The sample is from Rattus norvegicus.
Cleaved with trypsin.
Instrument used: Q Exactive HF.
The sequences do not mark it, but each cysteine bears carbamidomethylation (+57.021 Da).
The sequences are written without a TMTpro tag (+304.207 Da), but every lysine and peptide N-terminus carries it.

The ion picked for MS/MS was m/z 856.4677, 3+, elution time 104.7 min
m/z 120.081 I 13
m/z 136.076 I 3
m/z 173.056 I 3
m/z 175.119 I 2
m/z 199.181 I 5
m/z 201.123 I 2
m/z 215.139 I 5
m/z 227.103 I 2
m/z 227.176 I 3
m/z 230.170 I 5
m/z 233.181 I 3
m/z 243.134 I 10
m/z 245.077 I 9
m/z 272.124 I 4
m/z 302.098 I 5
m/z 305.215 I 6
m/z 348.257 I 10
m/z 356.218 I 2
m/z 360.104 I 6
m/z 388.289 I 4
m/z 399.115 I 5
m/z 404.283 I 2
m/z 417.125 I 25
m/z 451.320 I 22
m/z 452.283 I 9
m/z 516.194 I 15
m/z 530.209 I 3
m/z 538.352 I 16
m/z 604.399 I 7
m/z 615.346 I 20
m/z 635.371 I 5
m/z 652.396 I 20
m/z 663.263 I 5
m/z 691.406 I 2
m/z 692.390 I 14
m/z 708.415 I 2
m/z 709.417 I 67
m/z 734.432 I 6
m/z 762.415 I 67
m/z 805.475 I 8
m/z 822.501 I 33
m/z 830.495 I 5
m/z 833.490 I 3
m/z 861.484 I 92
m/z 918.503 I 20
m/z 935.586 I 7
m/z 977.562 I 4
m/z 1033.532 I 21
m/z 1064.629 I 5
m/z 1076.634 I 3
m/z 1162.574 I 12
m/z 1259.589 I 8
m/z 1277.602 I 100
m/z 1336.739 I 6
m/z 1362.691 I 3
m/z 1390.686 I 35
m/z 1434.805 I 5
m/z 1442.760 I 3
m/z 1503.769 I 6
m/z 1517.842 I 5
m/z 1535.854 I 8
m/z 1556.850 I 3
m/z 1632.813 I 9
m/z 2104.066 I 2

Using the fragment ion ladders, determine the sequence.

For precursor m/z 856.4677 and charge 3+: neutral mass 2566.381 Da.

Reading the y ions from the C-terminus, with water plus a proton (19.018) as the start:
y1 451.320: +432.302 = K(+304.21)
y2 538.352: +87.032 = S
y3 652.396: +114.044 = N
y4 709.417: +57.021 = G
y5 822.501: +113.084 = L/I
y6 935.586: +113.085 = L/I
y7 1064.629: +129.043 = E
The whole peptide (MH+) lies 1502.76 above the last y ion, matching a gap, left open

b series, reading in from the N-terminus, initial value a proton (1.007):
b1 452.283: +451.276 = F with the terminal +304.21
b2 615.346: +163.063 = Y
b3 762.415: +147.069 = F
b4 861.484: +99.069 = V
b5 918.503: +57.019 = G
b6 1033.532: +115.029 = D
b7 1162.574: +129.042 = E
b8 1277.602: +115.028 = D
b9 1390.686: +113.084 = L/I
b10 1503.769: +113.083 = L/I
b11 1632.813: +129.044 = E

The peptide FYFVGDEDLLEIIGNSK is the match, with a theoretical mass of 2566.382 Da. The masses do not tell L from I, so that choice is not read from the ladders.

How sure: 99%
What each peak is: 451.320 [y1 +K] | 538.352 [y2 +S] | 652.396 [y3 +N] | 709.417 [y4 +G] | 822.501 [y5 +I] | 935.586 [y6 +I] | 1064.629 [y7 +E] | 452.283 [b1 +F] | 615.346 [b2 +Y] | 762.415 [b3 +F] | 861.484 [b4 +V] | 918.503 [b5 +G] | 1033.532 [b6 +D] | 1162.574 [b7 +E] | 1277.602 [b8 +D] | 1390.686 [b9 +L] | 1503.769 [b10 +L] | 1632.813 [b11 +E] | 635.371 [y3-NH3] | 691.406 [y4-H2O] | 692.390 [y4-NH3] | 805.475 [y5-NH3] | 1517.842 [y11-NH3] | 1259.589 [b8-H2O] | 833.490 [a4] | 1362.691 [a9] | 173.056 [internal-GD] | 199.181 [internal-LL-CO] | 215.139 [internal-LE-CO] | 227.176 [internal-LL] | 243.134 [internal-LE] | 245.077 [internal-DE] | 272.124 [internal-VGD] | 302.098 [internal-GDE] | 356.218 [internal-LLE] | 360.104 [internal-DED] | 417.125 [internal-GDED] | 120.081 [F immonium] | 136.076 [Y immonium] | 305.215 [whole tag]